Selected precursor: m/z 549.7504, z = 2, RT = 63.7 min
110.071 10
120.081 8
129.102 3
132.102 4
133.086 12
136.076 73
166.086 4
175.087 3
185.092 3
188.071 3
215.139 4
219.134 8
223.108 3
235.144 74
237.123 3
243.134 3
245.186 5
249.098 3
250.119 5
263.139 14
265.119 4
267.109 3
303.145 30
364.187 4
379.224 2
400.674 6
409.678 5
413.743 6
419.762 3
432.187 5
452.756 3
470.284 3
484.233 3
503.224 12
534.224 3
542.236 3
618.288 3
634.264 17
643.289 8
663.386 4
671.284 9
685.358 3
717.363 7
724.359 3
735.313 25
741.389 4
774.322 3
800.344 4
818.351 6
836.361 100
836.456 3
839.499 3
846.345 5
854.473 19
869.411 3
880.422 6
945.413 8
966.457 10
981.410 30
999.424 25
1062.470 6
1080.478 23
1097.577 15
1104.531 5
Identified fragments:
110.071 imm(H)
120.081 imm(F)
136.076 imm(Y)
166.086 y1
235.144 a2
237.123 int(YT-CO)
249.098 int(EH-H2O)
263.139 b2
265.119 int(YT)
267.109 int(EH)
303.145 y2
364.187 b3
409.678 y7-H2O++
432.187 y3
503.224 y4
634.264 y5
735.313 y6
818.351 y7-H2O
836.361 y7
981.410 y8-H2O
999.424 y8
Proposed peptide: VYTTMAEHF
Certainty: 99%
Elemental formula: C50H71N11O15S; Mass error: +1.0 ppm; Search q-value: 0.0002; Protein: Tetraspanin-1 (TSPAN1, O60635); Protein positions: 109-117; Protein's organism: Homo sapiens; Observed mass: 1097.486 Da

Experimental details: The sample was sourced from Homo sapiens. The sample: material: primary tumor tissue (large intestine); clinical group: colorectal adenocarcinoma; extract: HLA class I peptides (W6/32 immunoprecipitation). Digestion: none; peptides measured without protease treatment. The instrument used was Orbitrap Ascend.